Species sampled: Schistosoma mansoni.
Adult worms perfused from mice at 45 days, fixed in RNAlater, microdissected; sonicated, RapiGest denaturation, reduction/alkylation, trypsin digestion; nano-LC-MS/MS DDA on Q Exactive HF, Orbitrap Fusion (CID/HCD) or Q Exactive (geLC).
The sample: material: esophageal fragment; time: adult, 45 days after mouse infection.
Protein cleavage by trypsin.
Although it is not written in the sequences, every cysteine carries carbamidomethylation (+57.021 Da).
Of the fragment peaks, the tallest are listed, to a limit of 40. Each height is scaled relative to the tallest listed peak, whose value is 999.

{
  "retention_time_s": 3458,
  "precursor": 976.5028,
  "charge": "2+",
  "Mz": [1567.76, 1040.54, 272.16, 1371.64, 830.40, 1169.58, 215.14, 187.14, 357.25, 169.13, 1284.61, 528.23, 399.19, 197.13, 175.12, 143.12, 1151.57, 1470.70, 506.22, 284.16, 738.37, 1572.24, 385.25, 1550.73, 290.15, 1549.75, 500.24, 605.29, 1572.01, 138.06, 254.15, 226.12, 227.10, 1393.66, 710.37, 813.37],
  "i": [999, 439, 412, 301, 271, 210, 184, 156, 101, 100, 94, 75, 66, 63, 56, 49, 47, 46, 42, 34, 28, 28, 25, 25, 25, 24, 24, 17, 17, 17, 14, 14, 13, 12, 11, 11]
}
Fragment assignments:
  175.12 y1
  290.15 y2
  506.22 y4
  605.29 y5
  830.40 y7
  1040.54 y9
  1169.58 y10
  1284.61 y11
  1371.64 y12
  1470.70 y13
  1567.76 y14
  215.14 b2
  272.16 b3
  385.25 b4
  813.37 y7-NH3
  1151.57 y10-H2O
  1549.75 y14-H2O
  1550.73 y14-NH3
  197.13 b2-H2O
  254.15 b3-H2O
  187.14 a2
  357.25 a4
  226.12 int. PQ
  227.10 int. EP
  284.16 int. PVS
  399.19 int. PVSD
  528.23 int. PVSDE
Match: TLGIPVSDEPLPQVSEDR
Confidence: confident, 99%
Theoretical neutral mass: 1950.9898 Da | Explained intensity: 93% | Bonds covered: 13 of 17 | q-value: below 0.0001 | Protein match: Putative cytoplasmic dynein intermediate chain 2, (Dhic-2) (G4VPU8) | Location: 62-79 | Organism: Schistosoma mansoni | Precursor neutral mass: 1950.991 Da | Stretches of unproven order: T1-L2, P10-L11, P12-Q13, S15-E16